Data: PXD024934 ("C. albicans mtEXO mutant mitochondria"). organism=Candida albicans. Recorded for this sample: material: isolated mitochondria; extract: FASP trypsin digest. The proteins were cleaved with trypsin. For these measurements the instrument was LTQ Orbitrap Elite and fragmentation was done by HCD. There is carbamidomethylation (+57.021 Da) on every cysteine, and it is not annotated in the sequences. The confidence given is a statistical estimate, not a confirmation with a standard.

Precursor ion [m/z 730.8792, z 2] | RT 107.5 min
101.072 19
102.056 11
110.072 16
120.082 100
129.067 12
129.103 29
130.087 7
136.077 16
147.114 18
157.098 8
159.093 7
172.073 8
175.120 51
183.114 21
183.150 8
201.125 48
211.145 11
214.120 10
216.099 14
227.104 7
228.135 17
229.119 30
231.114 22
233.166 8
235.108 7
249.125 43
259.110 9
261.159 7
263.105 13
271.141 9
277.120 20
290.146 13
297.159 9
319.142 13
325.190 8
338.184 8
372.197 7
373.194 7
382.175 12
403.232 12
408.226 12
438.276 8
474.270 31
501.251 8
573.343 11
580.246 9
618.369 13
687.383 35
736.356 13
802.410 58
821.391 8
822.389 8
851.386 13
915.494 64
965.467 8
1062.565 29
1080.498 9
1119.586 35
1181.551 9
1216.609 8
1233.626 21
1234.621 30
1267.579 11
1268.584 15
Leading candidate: AGVNGFLDNVALDR
Confidence: very strong
Other contenders: n/a
Mods: none
Calculated mass: 1459.7419 Da
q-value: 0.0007
Measured neutral mass: 1459.744 Da
Termini: one end was not made by the enzyme
Order taken from the database: A1-G2
Peak identities: 101.072 is a2; 120.082 is imm F; 129.067 is b2; 129.103 is internal GV-28; 157.098 is internal GV; 172.073 is internal NG; 175.120 is y1; 201.125 is internal LD-28; 214.120 is internal VN; 228.135 is b3; 229.119 is internal LD; 233.166 is internal FL-28; 261.159 is internal FL; 271.141 is internal GVN; 290.146 is y2; 319.142 is internal NGF; 382.175 is b5-17; 403.232 is y3; 474.270 is y4; 573.343 is y5; 687.383 is y6; 802.410 is y7; 915.494 is y8; 1062.565 is y9; 1119.586 is y10; 1216.609 is y11-17; 1233.626 is y11; 1234.621 is y11 iso1